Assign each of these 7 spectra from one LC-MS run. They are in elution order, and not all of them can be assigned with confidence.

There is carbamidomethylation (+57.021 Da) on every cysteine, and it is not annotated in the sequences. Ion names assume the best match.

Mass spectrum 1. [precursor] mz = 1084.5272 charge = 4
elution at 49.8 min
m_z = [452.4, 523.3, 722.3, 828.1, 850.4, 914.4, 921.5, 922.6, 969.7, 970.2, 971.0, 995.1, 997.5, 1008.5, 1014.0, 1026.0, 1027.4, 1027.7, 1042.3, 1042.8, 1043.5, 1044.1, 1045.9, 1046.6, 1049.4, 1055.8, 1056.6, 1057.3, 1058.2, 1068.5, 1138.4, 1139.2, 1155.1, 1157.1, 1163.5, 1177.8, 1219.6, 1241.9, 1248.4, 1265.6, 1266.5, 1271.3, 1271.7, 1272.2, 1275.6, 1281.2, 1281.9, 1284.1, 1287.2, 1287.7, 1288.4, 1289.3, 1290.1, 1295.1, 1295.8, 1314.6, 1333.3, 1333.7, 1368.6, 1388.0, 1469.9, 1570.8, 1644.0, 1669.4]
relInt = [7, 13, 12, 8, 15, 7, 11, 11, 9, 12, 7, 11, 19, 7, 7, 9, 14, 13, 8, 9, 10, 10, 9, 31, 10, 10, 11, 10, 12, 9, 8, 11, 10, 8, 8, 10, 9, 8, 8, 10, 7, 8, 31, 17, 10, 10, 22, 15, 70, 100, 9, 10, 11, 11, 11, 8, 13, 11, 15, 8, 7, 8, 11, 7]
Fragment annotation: y5 at 523.3, y7 at 722.3, y8 at 850.4, y9 at 921.5, y10 at 1049.4, y11 at 1177.8, y16++ at 914.4, y20++ at 1155.1, y21++ at 1219.6, y33+++ at 1287.2, b14 at 1570.8, y12-H2O at 1287.7
Shortlist:
  TMSGVPTNTYYNLQAQQQLQLQHQQQQQQAQQAAGGYR as its M+1 isotope (75%)
  TMSGVPTNTYYNLQAQQQ[Deamidated]LQLQHQQQQQQAQQAAGGYR (5%)

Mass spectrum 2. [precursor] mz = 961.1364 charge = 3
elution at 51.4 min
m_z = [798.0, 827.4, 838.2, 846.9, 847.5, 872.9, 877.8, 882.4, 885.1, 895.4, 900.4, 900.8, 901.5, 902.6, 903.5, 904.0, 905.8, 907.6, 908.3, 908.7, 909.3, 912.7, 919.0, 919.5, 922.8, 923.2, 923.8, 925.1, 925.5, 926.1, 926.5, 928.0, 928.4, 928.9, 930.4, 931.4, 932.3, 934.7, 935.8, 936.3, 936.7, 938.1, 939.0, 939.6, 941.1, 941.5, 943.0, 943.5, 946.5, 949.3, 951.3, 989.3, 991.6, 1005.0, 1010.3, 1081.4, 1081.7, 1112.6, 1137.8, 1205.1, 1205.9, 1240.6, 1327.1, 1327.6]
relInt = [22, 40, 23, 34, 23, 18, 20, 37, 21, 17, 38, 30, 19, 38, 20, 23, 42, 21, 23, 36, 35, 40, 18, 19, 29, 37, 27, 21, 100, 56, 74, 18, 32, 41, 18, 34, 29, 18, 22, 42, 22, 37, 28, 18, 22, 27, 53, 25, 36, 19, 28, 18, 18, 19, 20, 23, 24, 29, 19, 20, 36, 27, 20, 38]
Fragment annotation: y9 at 1010.3, y10 at 1081.4, y15++ at 882.4, y16++ at 946.5, y21++ at 1205.1, y22+++ at 846.9, y23++ at 1327.6, b9 at 989.3, b14++ at 827.4, b15++ at 900.4, b16++ at 936.3, y8-H2O at 895.4
Shortlist:
  NLDESVTDDKLREHFAPFGTITSCK as its M+1 isotope (70%)

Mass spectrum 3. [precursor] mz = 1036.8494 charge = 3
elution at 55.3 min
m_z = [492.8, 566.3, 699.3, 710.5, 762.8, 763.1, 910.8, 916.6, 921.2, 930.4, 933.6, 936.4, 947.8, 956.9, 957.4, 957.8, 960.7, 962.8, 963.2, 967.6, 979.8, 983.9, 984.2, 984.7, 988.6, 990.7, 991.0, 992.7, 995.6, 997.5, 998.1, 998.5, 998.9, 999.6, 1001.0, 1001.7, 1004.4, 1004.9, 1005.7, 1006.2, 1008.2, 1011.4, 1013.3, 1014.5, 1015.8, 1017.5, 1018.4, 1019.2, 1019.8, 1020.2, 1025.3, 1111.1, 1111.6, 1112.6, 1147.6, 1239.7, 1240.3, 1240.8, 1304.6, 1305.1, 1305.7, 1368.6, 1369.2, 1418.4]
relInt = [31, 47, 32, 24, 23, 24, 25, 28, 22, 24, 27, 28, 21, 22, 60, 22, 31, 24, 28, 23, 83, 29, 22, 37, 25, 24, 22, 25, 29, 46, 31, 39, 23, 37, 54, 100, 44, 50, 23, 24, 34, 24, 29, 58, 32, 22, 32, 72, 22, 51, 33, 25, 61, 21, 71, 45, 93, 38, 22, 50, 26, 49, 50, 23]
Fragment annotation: y8 at 984.7, y9++ at 566.3, y17++ at 997.5, y23++ at 1239.7, y24++ at 1304.6, y25++ at 1368.6, y27+++ at 983.9, y28+++ at 1017.5, b20++ or y17-H2O++ at 988.6
Shortlist:
  GTNVQEGEAGGITQQIGATYFPAENIRER as its M+2 isotope (80%)

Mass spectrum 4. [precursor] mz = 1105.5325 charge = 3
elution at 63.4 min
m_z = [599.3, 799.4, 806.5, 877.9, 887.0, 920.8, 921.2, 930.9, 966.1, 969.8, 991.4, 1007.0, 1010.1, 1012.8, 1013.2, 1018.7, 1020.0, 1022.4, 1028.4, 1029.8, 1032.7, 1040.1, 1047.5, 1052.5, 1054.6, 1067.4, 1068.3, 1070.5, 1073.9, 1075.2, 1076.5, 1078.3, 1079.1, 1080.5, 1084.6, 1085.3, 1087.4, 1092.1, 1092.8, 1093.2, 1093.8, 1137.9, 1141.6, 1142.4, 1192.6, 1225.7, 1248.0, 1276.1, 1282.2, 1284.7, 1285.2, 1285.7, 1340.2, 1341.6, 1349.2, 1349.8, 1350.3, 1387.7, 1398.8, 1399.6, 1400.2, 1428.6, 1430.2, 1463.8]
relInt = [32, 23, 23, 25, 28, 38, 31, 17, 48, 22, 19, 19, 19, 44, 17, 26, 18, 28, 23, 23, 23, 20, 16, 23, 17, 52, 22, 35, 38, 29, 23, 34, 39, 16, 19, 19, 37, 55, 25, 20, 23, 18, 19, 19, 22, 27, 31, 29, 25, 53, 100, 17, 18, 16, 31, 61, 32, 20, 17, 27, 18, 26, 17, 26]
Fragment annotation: y9 at 1052.5, y14++ at 806.5, y18++ at 1020.0, y20++ at 1141.6, y23++ at 1284.7, y24++ at 1349.2, y25++ at 1398.8, y27+++ at 1018.7, b27+++ at 1028.4, b5-H2O at 599.3, y16++ or b16++ at 920.8
Shortlist:
  EMQEVEGQTDEVVLDHLHATAFQYTPLGR as its M+1 isotope (70%)

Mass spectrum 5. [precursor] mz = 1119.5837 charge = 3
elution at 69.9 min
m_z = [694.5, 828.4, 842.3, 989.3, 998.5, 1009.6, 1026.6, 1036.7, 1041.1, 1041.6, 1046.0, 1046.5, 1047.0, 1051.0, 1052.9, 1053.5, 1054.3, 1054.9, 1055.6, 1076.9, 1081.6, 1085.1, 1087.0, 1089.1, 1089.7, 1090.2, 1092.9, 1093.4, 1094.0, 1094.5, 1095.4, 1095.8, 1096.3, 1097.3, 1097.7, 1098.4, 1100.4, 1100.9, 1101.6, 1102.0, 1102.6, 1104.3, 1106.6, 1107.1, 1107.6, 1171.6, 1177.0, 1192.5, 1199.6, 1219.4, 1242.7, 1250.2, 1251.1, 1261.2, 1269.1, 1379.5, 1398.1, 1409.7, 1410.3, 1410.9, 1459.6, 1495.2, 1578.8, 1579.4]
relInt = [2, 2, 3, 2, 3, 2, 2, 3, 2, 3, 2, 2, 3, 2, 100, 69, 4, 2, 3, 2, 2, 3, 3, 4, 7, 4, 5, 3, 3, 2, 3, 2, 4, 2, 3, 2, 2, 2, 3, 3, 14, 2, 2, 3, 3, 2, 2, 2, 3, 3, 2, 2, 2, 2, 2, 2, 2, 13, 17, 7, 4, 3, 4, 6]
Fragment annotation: y20++ at 1089.7, y26++ at 1409.7, y30+++ at 1052.9
Shortlist:
  TVPAAVPAIVFLSGGQSEEEATRNLNAMN[Deamidated]QLK (20%)
  TVPAAVPAIVFLSGGQSEEEATRNLN[Deamidated]AMNQLK (20%)
  TVPAAVPAIVFLSGGQSEEEATRN[Deamidated]LNAMNQLK (20%)
  TVPAAVPAIVFLSGGQSEEEATRNLNAMNQ[Deamidated]LK (15%)

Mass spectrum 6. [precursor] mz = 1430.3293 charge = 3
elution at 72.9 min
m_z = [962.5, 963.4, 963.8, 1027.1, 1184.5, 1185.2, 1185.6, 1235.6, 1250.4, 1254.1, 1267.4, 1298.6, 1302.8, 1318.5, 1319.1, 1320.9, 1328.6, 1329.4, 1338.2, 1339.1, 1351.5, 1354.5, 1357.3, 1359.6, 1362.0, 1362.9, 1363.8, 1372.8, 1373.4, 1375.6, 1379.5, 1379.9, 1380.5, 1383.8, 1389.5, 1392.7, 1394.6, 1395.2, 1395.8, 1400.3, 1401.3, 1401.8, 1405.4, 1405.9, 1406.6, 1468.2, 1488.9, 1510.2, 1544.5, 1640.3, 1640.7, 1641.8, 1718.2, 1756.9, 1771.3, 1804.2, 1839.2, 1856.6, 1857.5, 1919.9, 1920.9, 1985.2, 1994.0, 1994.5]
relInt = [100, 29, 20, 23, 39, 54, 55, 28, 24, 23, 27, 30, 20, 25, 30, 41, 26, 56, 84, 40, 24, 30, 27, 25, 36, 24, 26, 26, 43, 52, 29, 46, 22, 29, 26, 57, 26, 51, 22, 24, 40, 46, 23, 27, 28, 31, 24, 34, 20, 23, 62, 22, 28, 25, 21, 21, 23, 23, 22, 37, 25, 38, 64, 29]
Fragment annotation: y8 at 962.5, y11 at 1235.6, y13 at 1405.9, y22++ at 1184.5, y38+++ at 1375.6, b16 at 1756.9, b17 at 1919.9, b23++ at 1298.6, a12 at 1328.6, y8 M+1 at 963.4, b17 M+1 at 1920.9
Shortlist:
  YLGPFSENTPSYLTGEYPGDYGWDTAGLSADPETFAKNR as its M+2 isotope (50%)
  YLGPFSENTPSYLTGEYPGDYGWDTAGLSADPETFAKN[Deamidated]R as its M+1 isotope (10%)

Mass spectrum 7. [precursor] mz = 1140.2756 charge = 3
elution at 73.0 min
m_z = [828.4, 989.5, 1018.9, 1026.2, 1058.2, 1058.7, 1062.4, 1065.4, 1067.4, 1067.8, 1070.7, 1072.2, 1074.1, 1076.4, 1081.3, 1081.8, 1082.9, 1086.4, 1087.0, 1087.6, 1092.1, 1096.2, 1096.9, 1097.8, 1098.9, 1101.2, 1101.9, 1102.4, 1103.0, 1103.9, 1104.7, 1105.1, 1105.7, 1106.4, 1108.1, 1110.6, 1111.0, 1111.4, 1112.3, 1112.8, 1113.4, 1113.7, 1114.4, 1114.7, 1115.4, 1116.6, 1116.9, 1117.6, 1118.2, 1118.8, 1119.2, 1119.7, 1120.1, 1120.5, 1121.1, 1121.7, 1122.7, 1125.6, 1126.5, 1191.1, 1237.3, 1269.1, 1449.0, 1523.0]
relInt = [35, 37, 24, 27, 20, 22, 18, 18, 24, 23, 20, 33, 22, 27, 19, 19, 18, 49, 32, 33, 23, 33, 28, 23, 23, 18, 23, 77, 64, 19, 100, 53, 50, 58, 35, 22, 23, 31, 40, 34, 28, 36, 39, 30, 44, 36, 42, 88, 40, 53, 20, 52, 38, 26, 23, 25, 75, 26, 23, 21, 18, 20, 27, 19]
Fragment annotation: y11 at 989.5, y33+++ at 1067.4, y12 or b22++ at 1102.4
Shortlist:
  FAAGTEAIANKLAELSEKGVTTIIGGGDSVAAVEK as its M+1 isotope (30%)

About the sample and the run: The sample material stems from Arabidopsis thaliana. Seedlings grown 12 days on Cu-sufficient or Cu-deficient plates; TST-AGO1 complexes purified on Strep-Tactin XT; short SDS-PAGE, in-gel trypsin digestion, C18 desalting; nanoLC C18 60 min gradient, Orbitrap Fusion positive DDA Top50 with CID ion-trap MS/MS. The sample was digested using trypsin. MS/MS on Orbitrap Fusion, fragmentation by CID. Fragment tolerance: 0.5 m/z.